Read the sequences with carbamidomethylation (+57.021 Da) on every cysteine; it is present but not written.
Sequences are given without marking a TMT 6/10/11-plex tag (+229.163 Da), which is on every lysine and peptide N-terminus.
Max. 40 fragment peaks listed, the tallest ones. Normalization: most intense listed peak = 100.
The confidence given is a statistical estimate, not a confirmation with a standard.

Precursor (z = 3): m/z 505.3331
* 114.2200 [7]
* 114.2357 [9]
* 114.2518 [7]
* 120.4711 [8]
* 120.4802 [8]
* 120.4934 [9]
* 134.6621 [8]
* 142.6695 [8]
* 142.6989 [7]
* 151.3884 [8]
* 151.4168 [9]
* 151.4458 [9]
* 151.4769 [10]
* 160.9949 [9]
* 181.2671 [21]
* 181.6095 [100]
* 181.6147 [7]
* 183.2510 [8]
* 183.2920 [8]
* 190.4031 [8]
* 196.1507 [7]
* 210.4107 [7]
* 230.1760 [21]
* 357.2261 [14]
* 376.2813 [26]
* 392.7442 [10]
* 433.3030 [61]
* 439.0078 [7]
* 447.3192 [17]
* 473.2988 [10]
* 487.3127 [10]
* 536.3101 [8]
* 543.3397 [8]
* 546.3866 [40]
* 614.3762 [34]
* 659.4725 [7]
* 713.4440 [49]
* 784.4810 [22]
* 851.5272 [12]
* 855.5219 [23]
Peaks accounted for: y2 (433.30) | b5 (713.44) | y3 (546.39) | b4 (614.38) | y1 (376.28) | b7 (855.52) | b6 (784.48) | b3 (543.34) | y4 (659.47)
Plausible peptides:
- ELAAVAALIGK (prob. 99%)
PTMs: only the fixed ones
Formula: C64[13C]8H126N14[15N]2O18
Explained intensity: 41%
Organism: Escherichia coli
Order not fixed by the main ion series: E1-A3

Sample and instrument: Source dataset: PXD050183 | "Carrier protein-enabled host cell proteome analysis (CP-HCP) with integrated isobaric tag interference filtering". organism=Escherichia coli. Sample conditions: strain: DH5-alpha; material: cell lysate digest; medium: LB broth. Protease: trypsin. The spectra come from Orbitrap Fusion, and fragmentation was by HCD.